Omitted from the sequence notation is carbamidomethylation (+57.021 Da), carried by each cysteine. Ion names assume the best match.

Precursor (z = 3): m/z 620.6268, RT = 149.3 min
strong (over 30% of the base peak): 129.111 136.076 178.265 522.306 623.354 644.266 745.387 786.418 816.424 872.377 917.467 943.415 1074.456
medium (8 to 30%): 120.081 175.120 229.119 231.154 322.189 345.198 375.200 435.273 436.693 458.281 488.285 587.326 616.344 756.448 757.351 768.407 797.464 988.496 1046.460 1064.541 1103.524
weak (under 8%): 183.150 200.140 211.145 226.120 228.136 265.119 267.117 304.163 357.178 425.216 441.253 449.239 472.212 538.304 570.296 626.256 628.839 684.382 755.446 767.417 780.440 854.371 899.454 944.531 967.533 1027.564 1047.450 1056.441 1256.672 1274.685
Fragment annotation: 175.120 is y1 +R, 322.189 is y2 +F, 435.273 is y3 +L, 522.306 is y4 +S, 623.354 is y5 +T, 786.418 is y6 +Y, 917.467 is y7 +M, 988.496 is y8 +A, 1103.524 is y9 +D, 644.266 is b5, 757.351 is b6 +I, 872.377 is b7 +D, 436.693 is b7^2+, 943.415 is b8 +A, 472.212 is b8^2+, 1074.456 is b9 +M, 768.407 is y6-H2O, 899.454 is y7-H2O, 626.256 is b5-H2O, 854.371 is b7-H2O, 1056.441 is b9-H2O, 1046.460 is a9, 229.119 is int. ID, 265.119 is int. YT, 357.178 is int. NEI, 449.239 is int. TSLF, 120.081 is F immonium, 136.076 is Y immonium
Plausible peptides:
1. ERDNEIDAMYTSLFR, high, 99%
Formula: C79H122N22O28S; Theoretical neutral mass: 1858.8520 Da; Precursor error: +3.5 ppm; Intensity explained: 61%; Cleavages seen: 10 of 14; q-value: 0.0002; Protein: Phosphate-specific transport system accessory protein PhoU (phoU, Q2KCV4); Protein's organism: Rhizobium etli; Neutral mass: 1858.859 Da; Order not fixed by the main ion series: E1-E5

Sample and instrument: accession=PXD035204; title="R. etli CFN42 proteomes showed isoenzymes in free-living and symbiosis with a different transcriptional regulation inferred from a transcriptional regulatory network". Species sampled: Rhizobium etli CFN 42. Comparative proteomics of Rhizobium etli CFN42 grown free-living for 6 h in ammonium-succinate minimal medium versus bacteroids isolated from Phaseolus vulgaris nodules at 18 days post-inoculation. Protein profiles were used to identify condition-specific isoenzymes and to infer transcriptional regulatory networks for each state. Conditions of this sample: strain: CFN42; material: bacteroids from root nodules; setting: symbiosis with Phaseolus vulgaris; time: 18 days post-inoculation. Protease for the digest: trypsin. The mass spectrometer used was LTQ, with HCD as the fragmentation method.